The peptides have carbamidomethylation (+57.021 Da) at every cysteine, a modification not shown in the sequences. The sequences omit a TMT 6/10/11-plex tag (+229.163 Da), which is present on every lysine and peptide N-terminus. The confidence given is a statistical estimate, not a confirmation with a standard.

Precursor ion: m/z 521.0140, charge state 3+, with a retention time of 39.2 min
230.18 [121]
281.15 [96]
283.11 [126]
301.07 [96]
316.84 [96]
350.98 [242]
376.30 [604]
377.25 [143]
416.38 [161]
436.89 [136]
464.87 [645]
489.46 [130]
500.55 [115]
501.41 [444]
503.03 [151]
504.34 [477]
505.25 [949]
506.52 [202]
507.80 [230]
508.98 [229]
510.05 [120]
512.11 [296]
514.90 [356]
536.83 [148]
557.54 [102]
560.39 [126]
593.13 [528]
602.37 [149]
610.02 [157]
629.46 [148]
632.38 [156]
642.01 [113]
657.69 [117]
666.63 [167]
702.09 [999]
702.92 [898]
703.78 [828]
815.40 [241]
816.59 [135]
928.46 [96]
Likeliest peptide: LKATEAIK
How sure: 0.99
Mods: only the fixed ones
Theoretical neutral mass: 1560.0219 Da
Share of listed intensity explained: 24%
Backbone bonds with an ion: 6 of 7
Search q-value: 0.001
From protein: Treacle protein (Tcof1, O08784)
Assigned peaks:
230.18 [121] [unassigned]
281.15 [96] [unassigned]
283.11 [126] [unassigned]
301.07 [96] [unassigned]
316.84 [96] [unassigned]
350.98 [242] [b(2)^2]
376.30 [604] [y(1)]
377.25 [143] [y(1) iso1]
416.38 [161] [unassigned]
436.89 [136] [b(4)^2]
464.87 [645] [unassigned]
489.46 [130] [y(2)]
500.55 [115] [unassigned]
501.41 [444] [b(5)^2]
503.03 [151] [unassigned]
504.34 [477] [unassigned]
505.25 [949] [unassigned]
506.52 [202] [unassigned]
507.80 [230] [unassigned]
508.98 [229] [unassigned]
510.05 [120] [unassigned]
512.11 [296] [unassigned]
514.90 [356] [unassigned]
536.83 [148] [b(6)^2]
557.54 [102] [unassigned]
560.39 [126] [y(3)]
593.13 [528] [b(7)^2]
602.37 [149] [unassigned]
610.02 [157] [y(7)^2]
629.46 [148] [unassigned]
632.38 [156] [unassigned]
642.01 [113] [unassigned]
657.69 [117] [unassigned]
666.63 [167] [unassigned]
702.09 [999] [unassigned]
702.92 [898] [unassigned]
703.78 [828] [unassigned]
815.40 [241] [unassigned]
816.59 [135] [unassigned]
928.46 [96] [unassigned]

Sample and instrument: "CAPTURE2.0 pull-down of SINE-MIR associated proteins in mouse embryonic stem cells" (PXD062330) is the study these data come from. organism=Mus musculus. Experimental condition: strain: embryonic stem cells; material: cells; extract: CAPTURE2.0 biotin pull-down (biotinylated dCas9 with MIR-targeting sgRNAs). The digest was prepared with trypsin. Acquisition details: instrument Orbitrap Eclipse, fragmentation CID. Fragment m/z values are accurate only to about 0.5.